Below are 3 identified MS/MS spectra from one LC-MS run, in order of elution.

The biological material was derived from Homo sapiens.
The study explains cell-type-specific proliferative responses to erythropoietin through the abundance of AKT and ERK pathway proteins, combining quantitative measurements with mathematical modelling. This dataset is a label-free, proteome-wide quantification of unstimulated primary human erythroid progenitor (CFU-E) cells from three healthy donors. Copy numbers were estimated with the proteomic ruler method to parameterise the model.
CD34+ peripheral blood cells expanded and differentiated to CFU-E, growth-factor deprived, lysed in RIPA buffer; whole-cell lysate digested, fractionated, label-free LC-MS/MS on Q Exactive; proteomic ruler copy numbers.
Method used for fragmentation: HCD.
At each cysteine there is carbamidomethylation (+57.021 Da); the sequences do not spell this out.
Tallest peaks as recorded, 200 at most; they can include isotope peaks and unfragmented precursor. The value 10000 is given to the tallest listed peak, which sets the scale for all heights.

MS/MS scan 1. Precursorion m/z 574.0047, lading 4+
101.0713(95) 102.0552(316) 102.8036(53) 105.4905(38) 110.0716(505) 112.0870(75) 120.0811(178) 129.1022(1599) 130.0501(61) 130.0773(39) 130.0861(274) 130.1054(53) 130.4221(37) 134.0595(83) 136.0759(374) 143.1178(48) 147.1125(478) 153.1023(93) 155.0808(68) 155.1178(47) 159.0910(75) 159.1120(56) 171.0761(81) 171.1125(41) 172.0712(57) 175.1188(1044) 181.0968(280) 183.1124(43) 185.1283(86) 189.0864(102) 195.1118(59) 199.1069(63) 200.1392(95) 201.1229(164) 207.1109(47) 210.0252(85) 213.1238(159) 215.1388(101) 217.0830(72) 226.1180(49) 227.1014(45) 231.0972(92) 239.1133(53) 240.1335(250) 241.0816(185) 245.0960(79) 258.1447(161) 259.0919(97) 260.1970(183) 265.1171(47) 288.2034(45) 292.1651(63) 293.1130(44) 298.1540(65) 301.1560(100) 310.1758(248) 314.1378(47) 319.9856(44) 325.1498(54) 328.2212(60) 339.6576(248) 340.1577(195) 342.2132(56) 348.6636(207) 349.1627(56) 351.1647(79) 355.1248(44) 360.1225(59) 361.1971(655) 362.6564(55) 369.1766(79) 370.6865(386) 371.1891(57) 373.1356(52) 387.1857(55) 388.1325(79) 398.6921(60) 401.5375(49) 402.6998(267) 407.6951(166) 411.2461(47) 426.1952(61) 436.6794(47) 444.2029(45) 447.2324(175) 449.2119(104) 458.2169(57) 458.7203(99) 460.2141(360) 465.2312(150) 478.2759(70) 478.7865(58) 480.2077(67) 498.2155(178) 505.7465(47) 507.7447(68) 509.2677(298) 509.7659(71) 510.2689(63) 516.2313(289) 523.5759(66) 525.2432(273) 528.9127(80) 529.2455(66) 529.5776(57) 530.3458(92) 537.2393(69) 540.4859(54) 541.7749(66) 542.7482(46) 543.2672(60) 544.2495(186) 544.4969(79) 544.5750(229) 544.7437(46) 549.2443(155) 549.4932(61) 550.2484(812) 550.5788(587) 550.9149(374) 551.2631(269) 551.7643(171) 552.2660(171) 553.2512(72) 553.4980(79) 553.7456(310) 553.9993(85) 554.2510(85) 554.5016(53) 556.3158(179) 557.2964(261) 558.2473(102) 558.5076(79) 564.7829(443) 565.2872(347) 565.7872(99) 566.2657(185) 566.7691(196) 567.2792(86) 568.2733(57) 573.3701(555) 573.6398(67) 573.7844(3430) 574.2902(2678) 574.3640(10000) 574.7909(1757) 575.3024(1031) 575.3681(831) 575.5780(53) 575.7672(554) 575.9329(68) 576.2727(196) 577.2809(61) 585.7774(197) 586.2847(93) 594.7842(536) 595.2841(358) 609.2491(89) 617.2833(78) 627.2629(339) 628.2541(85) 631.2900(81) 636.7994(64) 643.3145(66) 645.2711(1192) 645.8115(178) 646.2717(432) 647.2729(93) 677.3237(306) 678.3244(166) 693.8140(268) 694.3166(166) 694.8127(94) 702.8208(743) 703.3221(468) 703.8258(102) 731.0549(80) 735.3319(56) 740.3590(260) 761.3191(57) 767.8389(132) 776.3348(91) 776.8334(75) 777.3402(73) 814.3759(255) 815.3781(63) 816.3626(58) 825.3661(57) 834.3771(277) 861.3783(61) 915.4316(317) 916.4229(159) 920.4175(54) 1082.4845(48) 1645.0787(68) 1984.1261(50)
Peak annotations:
y1 +K	147.11
y2 +Y	310.18
y3 +H	447.23
y5 +TE	677.32
y6 +H	814.38
y6^2	407.70
y7 +T	915.43
y7^2	458.22
y9^2 +SV	551.26
y10^2 +S	594.78
y12^2 +DT	702.82
y13^2 +M[Oxidation]	776.33
y14^3 +P	550.25
b2 +KE	258.14
b3 +E	387.19
b4 +E	516.23
b5 +E	645.27
y1-18	129.10
y1-17	130.09
y2-18	292.17
y6-18^2	398.69
y7-18^2	449.21
y9-17^2	542.75
y10-18^2	585.78
y11-17^2	636.80
y12-18^2	693.81
y14-17^2	816.36
b2-18	240.13
b3-18	369.18
b4-18	498.22
b5-18	627.26
b5-18^2	314.14
b6-18^2	362.66
b7-64	825.37
int. THT	340.16
int. PM[Oxidation]D	360.12
int. EEE	388.13
immonium E	102.06
immonium H	110.07
immonium Y	136.08
y14^3 13C	550.58
y14^3 13C2	550.91
y9^2 13C	551.76
y9^2 13C2	552.27
y10-18^2 13C	586.28
y10^2 13C	595.28
b5 13C	646.27
b5 13C2	647.27
y5 13C	678.32
y12-18^2 13C	694.32
y12-18^2 13C2	694.81
y12^2 13C	703.32
y12^2 13C2	703.83
y13^2 13C	776.83
y13^2 13C2	777.34
y6 13C	815.38
First choice: KEEEEPM[Oxidation]DTSSVTHTEHYK
Confidence: secure, 99%
Mods: oxidation on M7
Protein: Heterogeneous nuclear ribonucleoprotein R (HNRNPR, O43390)
Position in protein: 13-31
Taxon: Homo sapiens

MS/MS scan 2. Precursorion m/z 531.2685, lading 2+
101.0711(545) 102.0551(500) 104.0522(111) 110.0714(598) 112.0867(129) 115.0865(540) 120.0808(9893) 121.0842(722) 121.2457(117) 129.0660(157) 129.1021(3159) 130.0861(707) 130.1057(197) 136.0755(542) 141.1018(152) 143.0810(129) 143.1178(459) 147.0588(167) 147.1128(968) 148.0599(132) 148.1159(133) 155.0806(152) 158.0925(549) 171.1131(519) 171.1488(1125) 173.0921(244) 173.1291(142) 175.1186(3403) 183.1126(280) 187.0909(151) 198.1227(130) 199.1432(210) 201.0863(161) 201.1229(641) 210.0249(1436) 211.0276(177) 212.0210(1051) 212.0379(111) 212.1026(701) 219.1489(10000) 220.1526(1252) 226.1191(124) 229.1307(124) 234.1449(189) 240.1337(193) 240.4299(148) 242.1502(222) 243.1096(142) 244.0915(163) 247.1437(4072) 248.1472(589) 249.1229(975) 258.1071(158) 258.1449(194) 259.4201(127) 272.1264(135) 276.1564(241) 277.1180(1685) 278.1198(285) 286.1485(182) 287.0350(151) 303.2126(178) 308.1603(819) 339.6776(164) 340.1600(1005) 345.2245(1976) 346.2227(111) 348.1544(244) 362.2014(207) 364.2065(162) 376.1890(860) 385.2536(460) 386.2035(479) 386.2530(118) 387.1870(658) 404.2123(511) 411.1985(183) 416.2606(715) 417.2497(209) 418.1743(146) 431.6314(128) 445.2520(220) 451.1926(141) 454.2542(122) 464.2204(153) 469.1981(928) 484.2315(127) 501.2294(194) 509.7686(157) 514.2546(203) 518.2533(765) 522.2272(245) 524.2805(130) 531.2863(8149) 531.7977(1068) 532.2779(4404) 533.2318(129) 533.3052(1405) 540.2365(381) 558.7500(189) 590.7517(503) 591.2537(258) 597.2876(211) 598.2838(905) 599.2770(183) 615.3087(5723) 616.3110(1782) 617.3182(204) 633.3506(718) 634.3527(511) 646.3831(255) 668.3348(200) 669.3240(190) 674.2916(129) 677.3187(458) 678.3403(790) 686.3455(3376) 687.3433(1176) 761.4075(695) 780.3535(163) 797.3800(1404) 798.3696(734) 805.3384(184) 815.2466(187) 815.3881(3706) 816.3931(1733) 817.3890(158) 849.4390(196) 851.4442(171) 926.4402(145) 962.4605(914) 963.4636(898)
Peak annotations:
y1 +K	147.11
y2 +E	276.16
y3 +Q	404.21
y4 +N	518.25
y5 +P	615.31
y5^2	308.16
y6 +A	686.35
y7 +E	815.39
y8 +F	962.46
b2 +VF	247.14
b3 +E	376.19
y1-18	129.10
y1-17	130.09
y2-18	258.14
y3-18	386.20
y3-17	387.19
y4-17	501.23
y5-18	597.29
y5-17	598.28
y6-18	668.33
y6-17	669.32
y7-18	797.38
y7-17	798.37
b2-18	229.13
a2	219.15
int. EA-28	173.09
int. EA	201.09
int. PN	212.10
int. NQ	243.11
int. FE-28	249.12
int. QE	258.11
int. FE	277.12
int. PNQ	340.16
int. FEA	348.15
int. APNQ	411.20
immonium Q	101.07
immonium E	102.06
immonium F	120.08
immonium F 13C	121.08
y1-18 13C	130.11
y1 13C	148.12
a2 13C	220.15
b2 13C	248.15
int. FE 13C	278.12
y5 13C	616.31
y5 13C2	617.32
y6 13C	687.34
y7 13C	816.39
y7 13C2	817.39
y8 13C	963.46
First choice: VFEAPNQEK
Confidence: secure, 99%
Mods: none
Protein: Proliferating cell nuclear antigen (PCNA, P12004)
Position in protein: 102-110
Taxon: Homo sapiens

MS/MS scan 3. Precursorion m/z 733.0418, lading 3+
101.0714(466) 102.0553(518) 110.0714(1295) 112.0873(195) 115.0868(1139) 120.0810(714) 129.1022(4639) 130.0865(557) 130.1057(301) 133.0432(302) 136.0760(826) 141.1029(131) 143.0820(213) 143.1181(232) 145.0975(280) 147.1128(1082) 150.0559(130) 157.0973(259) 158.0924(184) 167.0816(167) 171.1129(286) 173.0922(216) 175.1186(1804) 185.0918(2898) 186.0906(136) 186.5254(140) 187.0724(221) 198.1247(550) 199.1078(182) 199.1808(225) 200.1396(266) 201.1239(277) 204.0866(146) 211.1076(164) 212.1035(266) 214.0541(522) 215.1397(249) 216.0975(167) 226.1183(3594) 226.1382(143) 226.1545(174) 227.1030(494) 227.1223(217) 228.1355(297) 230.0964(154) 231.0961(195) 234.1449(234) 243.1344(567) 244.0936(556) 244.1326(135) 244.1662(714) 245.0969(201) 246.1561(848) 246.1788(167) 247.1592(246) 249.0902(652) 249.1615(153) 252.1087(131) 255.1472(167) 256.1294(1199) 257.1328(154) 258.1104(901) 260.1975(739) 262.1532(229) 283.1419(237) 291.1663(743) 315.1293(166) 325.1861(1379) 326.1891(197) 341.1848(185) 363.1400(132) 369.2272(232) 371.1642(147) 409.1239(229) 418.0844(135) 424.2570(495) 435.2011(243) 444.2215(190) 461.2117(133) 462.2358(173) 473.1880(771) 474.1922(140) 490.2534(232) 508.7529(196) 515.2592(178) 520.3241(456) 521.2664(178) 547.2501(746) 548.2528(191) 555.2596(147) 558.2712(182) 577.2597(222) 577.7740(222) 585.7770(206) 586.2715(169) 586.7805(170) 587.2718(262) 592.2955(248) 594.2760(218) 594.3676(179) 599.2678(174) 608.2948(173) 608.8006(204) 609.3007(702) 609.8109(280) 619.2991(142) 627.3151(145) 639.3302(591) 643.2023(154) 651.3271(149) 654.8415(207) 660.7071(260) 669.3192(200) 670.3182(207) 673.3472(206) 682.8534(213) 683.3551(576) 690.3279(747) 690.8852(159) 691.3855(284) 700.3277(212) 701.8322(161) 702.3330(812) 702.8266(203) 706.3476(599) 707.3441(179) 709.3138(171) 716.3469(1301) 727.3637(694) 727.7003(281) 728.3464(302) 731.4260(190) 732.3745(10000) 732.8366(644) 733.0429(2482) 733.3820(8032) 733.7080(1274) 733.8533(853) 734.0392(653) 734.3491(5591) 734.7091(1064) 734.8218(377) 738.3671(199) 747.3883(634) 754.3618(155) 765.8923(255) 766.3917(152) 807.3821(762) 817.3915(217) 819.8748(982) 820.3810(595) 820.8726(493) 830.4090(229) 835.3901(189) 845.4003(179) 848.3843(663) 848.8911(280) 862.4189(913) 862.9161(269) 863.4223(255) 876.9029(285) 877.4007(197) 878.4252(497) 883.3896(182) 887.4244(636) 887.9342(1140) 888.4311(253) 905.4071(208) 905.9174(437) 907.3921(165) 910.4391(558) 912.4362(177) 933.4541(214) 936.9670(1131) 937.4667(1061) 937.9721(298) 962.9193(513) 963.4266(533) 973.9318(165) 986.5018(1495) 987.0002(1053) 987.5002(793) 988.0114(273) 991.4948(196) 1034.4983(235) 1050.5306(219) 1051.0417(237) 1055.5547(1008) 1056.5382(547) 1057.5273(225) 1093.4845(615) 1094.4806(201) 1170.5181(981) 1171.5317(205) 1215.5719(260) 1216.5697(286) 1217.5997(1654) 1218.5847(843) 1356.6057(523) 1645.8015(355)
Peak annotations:
y1 +K	147.11
y2 +S	234.14
y3 +G	291.17
y6 +ATE	592.30
y8 +SQ	807.38
y9 +A	878.43
y10 +L	991.49
y12 +PE	1217.60
y12^2	609.30
y13^2 +K	673.35
y16^2 +GGA	765.89
y17^2 +E	830.41
y18^2 +N	887.42
y19^2 +V	936.97
y20^2 +V	986.50
y21^2 +Q	1050.53
b2 +PQ	226.12
b3 +V	325.19
b4 +V	424.26
y1-18	129.10
y1-17	130.09
y7-18	702.33
b7-18	706.35
b9-17	835.39
a2	198.12
precursor-17^3	727.36
precursor^3	733.04
int. EGG	244.09
int. EGGA	315.13
immonium Q	101.07
immonium E	102.06
y1-18 13C	130.11
int. EGG 13C	245.10
b3 13C	326.19
precursor-17^3 13C	727.70
y16^2 13C	766.39
y18^2 13C	887.93
y18^2 13C2	888.43
y19^2 13C	937.47
y19^2 13C2	937.97
y20^2 13C	987.00
y20^2 13C2	987.50
First choice: PQVVNEGGAKPELASQATEGSK
Confidence: secure, 99%
Mods: none
Protein: THUMP domain-containing protein 1 (THUMPD1, Q9NXG2)
Position in protein: 325-346
Taxon: Homo sapiens